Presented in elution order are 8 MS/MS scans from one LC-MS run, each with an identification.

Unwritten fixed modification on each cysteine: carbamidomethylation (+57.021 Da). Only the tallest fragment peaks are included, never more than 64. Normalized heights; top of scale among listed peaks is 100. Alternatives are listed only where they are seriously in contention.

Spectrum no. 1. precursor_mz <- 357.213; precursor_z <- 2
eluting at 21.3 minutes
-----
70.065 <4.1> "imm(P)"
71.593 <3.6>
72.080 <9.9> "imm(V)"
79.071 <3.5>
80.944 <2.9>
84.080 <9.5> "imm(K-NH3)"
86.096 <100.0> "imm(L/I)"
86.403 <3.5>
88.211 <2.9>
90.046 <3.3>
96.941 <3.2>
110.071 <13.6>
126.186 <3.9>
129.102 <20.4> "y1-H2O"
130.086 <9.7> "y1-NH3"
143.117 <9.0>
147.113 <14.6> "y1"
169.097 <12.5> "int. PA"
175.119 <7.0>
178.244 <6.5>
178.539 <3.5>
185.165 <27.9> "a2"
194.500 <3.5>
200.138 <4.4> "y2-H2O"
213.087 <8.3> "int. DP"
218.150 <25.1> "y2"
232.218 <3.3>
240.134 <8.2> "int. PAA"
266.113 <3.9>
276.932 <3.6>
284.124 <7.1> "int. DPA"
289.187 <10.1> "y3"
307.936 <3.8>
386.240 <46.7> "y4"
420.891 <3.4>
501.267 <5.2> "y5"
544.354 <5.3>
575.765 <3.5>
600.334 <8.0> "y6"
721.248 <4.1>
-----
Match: IVDPAAK
Probability: 99%
Next best: -
PTMs: none | Formula: C32H56N8O10 | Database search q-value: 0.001 | Measured neutral mass: 712.411 Da

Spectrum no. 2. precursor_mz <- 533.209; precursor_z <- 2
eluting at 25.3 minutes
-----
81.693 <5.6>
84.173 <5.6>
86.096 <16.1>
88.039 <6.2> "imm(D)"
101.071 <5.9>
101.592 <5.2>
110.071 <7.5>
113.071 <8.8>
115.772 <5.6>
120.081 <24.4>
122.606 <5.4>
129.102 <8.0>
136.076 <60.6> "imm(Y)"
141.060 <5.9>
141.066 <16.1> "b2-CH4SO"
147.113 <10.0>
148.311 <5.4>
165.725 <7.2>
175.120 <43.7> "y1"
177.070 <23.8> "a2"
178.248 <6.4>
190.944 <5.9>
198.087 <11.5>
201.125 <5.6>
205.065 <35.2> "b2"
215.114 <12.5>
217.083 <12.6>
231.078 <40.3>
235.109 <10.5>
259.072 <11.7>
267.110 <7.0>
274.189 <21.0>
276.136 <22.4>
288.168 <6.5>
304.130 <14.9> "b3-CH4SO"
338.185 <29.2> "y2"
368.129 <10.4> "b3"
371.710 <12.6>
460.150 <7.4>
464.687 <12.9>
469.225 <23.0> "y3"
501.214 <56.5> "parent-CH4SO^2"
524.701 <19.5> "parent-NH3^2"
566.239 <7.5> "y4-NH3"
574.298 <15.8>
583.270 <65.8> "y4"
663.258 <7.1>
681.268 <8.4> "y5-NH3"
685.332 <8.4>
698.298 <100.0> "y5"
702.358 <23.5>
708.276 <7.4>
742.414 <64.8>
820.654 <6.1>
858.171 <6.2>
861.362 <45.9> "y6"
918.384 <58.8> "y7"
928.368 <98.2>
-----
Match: M(ox)GYDNMYR
Probability: 99%
Next best: -
PTMs: oxidation on M1 | Formula: C44H64N12O15S2 | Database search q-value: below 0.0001 | Measured neutral mass: 1064.403 Da

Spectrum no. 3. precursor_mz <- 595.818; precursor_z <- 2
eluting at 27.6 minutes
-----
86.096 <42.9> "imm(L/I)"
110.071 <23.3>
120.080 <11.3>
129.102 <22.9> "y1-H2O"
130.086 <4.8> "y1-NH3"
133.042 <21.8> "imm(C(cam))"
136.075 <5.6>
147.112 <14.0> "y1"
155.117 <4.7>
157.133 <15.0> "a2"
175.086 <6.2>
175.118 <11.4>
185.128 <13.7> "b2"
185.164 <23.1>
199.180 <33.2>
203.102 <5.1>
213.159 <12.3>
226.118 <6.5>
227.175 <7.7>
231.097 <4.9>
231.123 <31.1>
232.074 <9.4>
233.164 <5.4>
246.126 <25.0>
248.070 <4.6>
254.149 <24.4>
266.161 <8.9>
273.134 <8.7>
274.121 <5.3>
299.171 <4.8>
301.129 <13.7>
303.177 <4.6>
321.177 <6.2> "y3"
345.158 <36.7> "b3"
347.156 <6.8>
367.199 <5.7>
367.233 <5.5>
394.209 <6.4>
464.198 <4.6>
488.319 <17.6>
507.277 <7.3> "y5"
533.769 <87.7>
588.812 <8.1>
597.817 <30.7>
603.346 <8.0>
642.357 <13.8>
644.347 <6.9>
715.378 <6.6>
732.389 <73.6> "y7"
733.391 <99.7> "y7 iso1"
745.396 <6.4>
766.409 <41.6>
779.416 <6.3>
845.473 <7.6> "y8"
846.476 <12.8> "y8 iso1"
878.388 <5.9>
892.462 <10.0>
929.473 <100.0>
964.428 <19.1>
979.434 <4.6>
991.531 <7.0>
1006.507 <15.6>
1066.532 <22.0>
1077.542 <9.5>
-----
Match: IACIPQSVSSK selected as M+1
Probability: 85%
Next best: -
PTMs: only the fixed ones | Formula: C50H88N14O17S | Measured neutral mass: 1189.621 Da (M+1 peak)

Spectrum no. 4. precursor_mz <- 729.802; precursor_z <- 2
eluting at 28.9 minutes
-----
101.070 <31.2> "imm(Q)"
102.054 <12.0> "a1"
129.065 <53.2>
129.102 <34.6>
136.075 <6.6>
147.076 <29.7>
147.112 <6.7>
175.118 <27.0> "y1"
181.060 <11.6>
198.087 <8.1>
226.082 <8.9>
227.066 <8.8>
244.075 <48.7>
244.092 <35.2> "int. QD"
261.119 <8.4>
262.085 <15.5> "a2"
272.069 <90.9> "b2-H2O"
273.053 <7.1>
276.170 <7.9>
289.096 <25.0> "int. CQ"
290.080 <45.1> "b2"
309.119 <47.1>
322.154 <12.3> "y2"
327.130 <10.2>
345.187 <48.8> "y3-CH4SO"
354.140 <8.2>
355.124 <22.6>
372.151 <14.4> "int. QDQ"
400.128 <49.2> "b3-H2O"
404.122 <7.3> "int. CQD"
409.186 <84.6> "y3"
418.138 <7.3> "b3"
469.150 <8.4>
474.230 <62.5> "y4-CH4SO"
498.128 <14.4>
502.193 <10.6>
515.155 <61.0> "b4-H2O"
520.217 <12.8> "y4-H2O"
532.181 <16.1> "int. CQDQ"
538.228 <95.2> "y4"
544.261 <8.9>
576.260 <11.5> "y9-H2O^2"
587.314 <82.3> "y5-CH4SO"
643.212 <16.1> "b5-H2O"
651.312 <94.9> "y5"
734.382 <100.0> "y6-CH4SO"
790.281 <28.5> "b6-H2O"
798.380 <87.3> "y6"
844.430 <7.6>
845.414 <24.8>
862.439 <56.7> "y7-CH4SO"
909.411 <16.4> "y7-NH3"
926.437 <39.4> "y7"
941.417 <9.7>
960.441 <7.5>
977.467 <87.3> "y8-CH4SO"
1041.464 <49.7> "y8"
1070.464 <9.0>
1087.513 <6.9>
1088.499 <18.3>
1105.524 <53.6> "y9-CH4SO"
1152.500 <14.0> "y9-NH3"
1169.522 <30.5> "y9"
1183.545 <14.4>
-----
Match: ECQDQFLESM(ox)R
Probability: 99%
Next best: -
PTMs: oxidation on M10 | Formula: C58H91N17O23S2 | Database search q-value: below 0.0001 | Measured neutral mass: 1457.589 Da

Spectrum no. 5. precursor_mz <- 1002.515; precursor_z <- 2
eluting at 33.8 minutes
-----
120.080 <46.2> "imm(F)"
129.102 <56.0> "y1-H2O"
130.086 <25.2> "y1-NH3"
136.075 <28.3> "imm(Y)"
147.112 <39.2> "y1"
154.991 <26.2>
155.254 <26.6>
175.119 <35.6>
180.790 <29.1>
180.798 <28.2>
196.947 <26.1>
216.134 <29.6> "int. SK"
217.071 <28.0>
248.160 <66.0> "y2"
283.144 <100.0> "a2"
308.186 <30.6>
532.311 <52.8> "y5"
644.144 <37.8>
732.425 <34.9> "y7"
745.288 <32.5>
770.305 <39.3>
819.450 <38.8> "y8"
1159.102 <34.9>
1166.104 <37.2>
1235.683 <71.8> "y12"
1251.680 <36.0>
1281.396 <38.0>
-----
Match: FYQDSKTTITSTVGNITK
Probability: 90%
Next best: -
PTMs: none | Formula: C88H142N22O31 | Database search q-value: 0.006 | Measured neutral mass: 2003.015 Da

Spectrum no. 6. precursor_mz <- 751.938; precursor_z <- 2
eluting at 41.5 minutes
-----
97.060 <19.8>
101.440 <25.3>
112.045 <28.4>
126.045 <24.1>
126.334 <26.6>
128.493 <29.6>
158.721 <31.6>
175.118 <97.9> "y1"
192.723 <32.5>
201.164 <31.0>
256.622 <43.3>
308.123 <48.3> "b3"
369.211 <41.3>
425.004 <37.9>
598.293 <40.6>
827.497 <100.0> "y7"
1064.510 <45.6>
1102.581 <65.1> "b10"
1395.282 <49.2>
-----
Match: SYGIRVPESILLR
Probability: 90%
Next best: -
PTMs: none | Formula: C68H115N19O19 | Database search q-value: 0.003 | Measured neutral mass: 1501.861 Da

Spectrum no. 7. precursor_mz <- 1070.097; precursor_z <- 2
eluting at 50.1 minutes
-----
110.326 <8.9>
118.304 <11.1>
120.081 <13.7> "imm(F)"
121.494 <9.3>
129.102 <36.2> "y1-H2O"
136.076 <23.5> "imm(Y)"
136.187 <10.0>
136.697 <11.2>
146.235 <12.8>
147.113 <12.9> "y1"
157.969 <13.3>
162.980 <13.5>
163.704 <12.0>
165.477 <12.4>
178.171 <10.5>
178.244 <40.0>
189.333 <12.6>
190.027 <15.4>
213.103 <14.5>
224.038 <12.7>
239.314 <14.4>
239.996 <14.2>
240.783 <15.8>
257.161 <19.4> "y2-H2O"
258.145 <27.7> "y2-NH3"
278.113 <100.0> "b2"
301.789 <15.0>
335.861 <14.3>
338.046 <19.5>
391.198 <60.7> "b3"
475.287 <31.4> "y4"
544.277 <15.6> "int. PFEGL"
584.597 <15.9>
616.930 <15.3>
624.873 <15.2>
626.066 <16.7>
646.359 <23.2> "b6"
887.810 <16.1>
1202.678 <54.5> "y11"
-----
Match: YNIIAAYKPFEGLIATVQK
Probability: 90%
Next best: -
PTMs: none | Formula: C102H159N23O27 | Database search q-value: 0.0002 | Measured neutral mass: 2138.179 Da

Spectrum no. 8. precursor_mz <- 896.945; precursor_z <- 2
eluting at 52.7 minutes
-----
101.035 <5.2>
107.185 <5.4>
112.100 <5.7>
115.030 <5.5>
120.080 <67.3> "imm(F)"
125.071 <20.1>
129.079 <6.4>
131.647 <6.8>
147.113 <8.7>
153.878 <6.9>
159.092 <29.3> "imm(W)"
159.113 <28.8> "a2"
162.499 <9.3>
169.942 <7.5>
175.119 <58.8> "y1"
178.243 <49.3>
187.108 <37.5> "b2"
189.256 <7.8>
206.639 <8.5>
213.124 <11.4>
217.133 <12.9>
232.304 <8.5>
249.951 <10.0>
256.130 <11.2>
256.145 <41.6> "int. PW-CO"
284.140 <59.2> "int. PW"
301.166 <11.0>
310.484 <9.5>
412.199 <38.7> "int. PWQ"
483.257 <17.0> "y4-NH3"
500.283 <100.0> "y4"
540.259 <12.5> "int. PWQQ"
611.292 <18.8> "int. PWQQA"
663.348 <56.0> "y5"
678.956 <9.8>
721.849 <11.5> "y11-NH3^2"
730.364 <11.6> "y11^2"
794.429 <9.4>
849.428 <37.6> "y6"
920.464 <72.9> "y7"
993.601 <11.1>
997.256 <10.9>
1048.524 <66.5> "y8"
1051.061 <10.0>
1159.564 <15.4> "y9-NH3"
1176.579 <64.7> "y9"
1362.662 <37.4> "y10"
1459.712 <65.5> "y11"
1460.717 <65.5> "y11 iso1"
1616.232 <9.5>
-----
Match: SVFPWQQAWYPIDR
Probability: 99%
Next best: -
PTMs: none | Formula: C87H117N21O21 | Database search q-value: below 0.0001 | Measured neutral mass: 1791.875 Da

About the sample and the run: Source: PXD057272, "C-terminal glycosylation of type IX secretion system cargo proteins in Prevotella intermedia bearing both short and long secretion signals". The sample was sourced from Prevotella intermedia ATCC 25611 = DSM 20706. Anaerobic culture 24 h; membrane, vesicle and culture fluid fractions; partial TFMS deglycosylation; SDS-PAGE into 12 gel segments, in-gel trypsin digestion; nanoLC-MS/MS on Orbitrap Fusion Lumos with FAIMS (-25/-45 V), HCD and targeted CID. Conditions of this sample: strain: ATCC 25611; medium: brain-heart infusion and tryptic soy broth with hemin, vitamin K and cysteine; time: 24 h growth. The peptides result from digestion with trypsin. The measurements were made on Orbitrap Fusion Lumos.